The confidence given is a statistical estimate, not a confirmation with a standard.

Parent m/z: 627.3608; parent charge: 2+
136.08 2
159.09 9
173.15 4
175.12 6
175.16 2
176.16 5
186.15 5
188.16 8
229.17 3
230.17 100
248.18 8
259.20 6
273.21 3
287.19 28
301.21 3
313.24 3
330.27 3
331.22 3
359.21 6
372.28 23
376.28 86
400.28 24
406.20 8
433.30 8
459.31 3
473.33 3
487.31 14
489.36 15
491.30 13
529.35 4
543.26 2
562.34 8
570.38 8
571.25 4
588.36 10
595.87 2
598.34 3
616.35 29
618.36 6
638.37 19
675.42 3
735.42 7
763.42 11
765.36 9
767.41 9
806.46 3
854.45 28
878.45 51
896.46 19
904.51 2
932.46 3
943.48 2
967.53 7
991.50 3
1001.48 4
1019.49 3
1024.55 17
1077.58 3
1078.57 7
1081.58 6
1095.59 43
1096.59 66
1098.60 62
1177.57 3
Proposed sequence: (+229.16)-GISEFDK(+229.16)
Certainty: 0.99
Chemical formula: C51[13C]8H94N10[15N]2O17
Calculated mass: 1252.7069 Da
Cleavages seen: 6 of 6
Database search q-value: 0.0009
Taxon: Drosophila melanogaster
Observed mass: 1252.707 Da
Peak identities: 230.17 = tag ion, 259.20 = a1, 287.19 = b1, 372.28 = a2, 376.28 = y1, 400.28 = b2, 459.31 = a3, 487.31 = b3, 491.30 = y2, 588.36 = a4, 598.34 = b4-H2O, 616.35 = b4, 618.36 = p-H2O++, 638.37 = y3, 735.42 = a5, 763.42 = b5, 767.41 = y4, 854.45 = y5, 878.45 = b6, 967.53 = y6

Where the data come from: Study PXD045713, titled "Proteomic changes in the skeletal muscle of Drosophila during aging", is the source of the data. Source species: Drosophila melanogaster. Protease used: trypsin. Instrument = Orbitrap Fusion; fragmentation = HCD.